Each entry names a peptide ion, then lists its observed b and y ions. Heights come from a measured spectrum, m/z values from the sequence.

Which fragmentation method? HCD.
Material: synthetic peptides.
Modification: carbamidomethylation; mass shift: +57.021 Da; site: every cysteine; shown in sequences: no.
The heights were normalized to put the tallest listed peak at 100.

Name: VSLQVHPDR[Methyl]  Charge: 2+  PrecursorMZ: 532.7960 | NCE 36
187.108 21 b2
189.135 62 y1
269.640 16 y4^2+
300.192 4 b3
304.162 9 y2
319.174 8 y5^2+
383.204 7 y6^2+
401.214 100 y3
428.250 17 b4
439.746 14 y7^2+
483.262 17 y8^2+
527.319 2 b5
538.273 92 y4
637.342 71 y5
664.378 4 b6
765.400 47 y6
878.484 16 y7
965.516 11 y8

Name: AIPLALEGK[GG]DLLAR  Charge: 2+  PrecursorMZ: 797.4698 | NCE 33
175.119 6 y1
185.128 8 b2
246.156 9 y2
282.181 45 b3
359.240 6 y3
395.265 11 b4
466.302 7 b5
472.324 11 y4
508.280 3 y8^2+
564.822 5 y9^2+
579.386 2 b6
587.351 10 y5
600.341 10 y10^2+
656.883 6 y11^2+
705.409 100 y12^2+
761.951 2 y13^2+
829.489 7 y6
886.510 58 y7
1015.553 56 y8
1128.637 50 y9
1199.674 57 y10
1235.699 2 b11
1312.758 11 y11
1409.811 26 y12

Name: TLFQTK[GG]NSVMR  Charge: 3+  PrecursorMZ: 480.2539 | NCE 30
175.119 26 y1
203.118 2 y3^2+
215.139 65 b2
306.159 36 y2
362.207 5 b3
405.228 27 y3
424.724 8 y6^2+
474.251 7 b7^2+
475.248 29 y7^2+
490.266 4 b4
492.260 52 y4
539.277 7 y8^2+
591.314 4 b5
606.303 94 y5
612.811 58 y9^2+
669.353 4 y10^2+
833.452 3 b6
848.441 27 y6
949.488 100 y7
1077.547 8 y8

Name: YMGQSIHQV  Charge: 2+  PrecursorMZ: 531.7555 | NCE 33
118.086 3 y1
246.145 9 y2
295.111 17 b2
352.133 5 b3
383.204 67 y3
496.288 9 y4
583.320 22 y5
711.378 5 y6
768.400 100 y7
899.440 28 y8